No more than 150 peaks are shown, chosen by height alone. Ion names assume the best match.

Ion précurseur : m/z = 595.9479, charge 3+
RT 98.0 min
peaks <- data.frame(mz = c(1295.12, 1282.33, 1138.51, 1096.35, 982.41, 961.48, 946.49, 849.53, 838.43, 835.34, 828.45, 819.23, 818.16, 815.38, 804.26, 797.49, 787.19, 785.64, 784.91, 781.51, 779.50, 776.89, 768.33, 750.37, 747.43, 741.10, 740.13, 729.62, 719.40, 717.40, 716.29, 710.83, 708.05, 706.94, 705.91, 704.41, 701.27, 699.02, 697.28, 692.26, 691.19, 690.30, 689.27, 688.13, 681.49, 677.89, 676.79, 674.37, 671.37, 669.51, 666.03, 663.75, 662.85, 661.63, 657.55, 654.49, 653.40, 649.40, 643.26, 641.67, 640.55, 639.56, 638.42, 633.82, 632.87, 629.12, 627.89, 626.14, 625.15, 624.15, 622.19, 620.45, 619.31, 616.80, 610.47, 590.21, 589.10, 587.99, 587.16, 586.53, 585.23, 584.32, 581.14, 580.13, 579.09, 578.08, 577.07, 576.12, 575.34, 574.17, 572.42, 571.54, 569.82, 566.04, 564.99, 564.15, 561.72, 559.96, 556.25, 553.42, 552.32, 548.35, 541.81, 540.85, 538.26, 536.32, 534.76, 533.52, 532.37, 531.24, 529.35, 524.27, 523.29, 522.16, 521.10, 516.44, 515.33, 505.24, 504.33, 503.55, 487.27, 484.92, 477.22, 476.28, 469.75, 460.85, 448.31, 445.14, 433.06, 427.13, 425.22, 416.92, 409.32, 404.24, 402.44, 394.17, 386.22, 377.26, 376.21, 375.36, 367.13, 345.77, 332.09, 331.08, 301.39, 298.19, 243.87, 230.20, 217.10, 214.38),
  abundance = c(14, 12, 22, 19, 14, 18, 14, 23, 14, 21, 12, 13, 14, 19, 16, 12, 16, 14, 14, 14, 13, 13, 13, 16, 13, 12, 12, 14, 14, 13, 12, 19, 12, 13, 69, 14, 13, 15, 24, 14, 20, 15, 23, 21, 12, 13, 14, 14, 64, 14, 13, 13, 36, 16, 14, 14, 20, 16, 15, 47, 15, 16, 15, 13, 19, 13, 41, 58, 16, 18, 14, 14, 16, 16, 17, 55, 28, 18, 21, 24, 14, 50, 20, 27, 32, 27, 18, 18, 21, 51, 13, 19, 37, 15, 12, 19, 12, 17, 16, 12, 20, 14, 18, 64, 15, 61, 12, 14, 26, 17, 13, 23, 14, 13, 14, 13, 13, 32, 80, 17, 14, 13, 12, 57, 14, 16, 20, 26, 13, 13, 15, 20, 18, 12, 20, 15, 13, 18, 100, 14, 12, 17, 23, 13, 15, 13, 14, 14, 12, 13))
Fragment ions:
- 376.21: y1+ +K[TMT6plex]
- 504.33: y2+ +Q
- 476.28: y5++ +M[Oxidation]NW
- 540.85: y6++ +E
- 671.37: y8++ +FN
- 785.64: y10++ +DL
- 217.10: b2+ +SE
- 332.09: b3+ +D
- 445.14: b4+ +L
- 835.34: b7+ +FNE
- 982.41: b8+ +M[Oxidation]
- 1096.35: b9+ +N
- 1282.33: b10+ +W
- 641.67: b10++
- 705.91: b11++ +Q
- 574.17: b5-H2O+
- 590.21: precursor-H2O+++
- 377.26: y1+ M+1
- 505.24: y2+ M+1
- 575.34: b5-H2O+ M+1
Best candidate: SEDLFNEM[Oxidation]NWQK[TMT6plex]
Confidence in the match: 0.99
Next best: -
Modifications: oxidation on M8 and a TMT 6/10/11-plex tag on K12
Theoretical neutral mass: 1784.8242 Da
Precursor error: -1.3 ppm
Matched intensity: 26%
Bond coverage: 9 of 11
Observed mass: 1784.822 Da
Order not shown by the fragments: S1-E2, F5-N6

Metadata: Species of origin: Homo sapiens. Proteins were cut into peptides with trypsin. Spectra were acquired by CID fragmentation; the instrument was Orbitrap Fusion. MS2 resolution: low (0.5 m/z tolerance).